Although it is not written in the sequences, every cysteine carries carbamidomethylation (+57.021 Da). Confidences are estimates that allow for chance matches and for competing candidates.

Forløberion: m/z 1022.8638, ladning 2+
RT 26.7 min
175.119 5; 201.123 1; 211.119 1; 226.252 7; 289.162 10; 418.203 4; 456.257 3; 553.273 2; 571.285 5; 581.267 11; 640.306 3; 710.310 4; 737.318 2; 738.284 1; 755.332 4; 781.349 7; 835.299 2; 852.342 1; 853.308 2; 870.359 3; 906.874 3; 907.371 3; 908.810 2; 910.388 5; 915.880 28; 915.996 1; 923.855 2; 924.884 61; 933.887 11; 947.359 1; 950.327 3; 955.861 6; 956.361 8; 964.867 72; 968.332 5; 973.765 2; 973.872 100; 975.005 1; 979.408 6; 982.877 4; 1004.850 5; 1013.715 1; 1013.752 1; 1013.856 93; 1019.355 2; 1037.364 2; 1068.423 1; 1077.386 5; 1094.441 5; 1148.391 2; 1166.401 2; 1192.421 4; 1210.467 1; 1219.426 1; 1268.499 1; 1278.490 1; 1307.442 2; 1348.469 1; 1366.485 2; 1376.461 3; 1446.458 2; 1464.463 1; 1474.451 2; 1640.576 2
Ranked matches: {"EVARDS[Phospho]DDS[Phospho]EAEYENR": 0.99}
PTMs: phosphorylation on S6 and phosphorylation on S9
Chemical formula: C74H115N23O41P2
Intensity explained: 57%
Bonds covered: 13 of 15
Neutral mass: 2043.713 Da
Order taken from the database: E1-V2, A3-R4
Explained peaks:
175.119 → y1
201.123 → a2
289.162 → y2
418.203 → y3
456.257 → b4
553.273 → b5-H2O
571.285 → b5
581.267 → y4
640.306 → b6-H3PO4
710.310 → y5
738.284 → b6
755.332 → b7-H3PO4
781.349 → y6
835.299 → b7-H2O
853.308 → b7
870.359 → b8-H3PO4
908.810 → y14++
910.388 → y7
950.327 → b8-H2O
968.332 → b8
973.872 → precursor-H3PO4++
979.408 → y8-H3PO4
1013.856 → precursor-H2O++
1037.364 → b9-H3PO4
1077.386 → y8
1094.441 → y9-H3PO4
1166.401 → b10-H3PO4
1192.421 → y9
1307.442 → y10
1366.485 → b12-H3PO4
1376.461 → y11-H3PO4
1446.458 → b12-H2O
1464.463 → b12
1474.451 → y11

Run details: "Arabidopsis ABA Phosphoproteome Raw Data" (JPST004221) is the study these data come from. Biological source: Arabidopsis thaliana. Sample conditions: strain: Col-0; genotype: wild type; material: root; treatment: abscisic acid (ABA); dose: 50 µM; time: 0 min; extract: phosphopeptide enrichment (HAMMOC). Cleaved with trypsin. MS2 spectra: HCD, acquired on Q Exactive.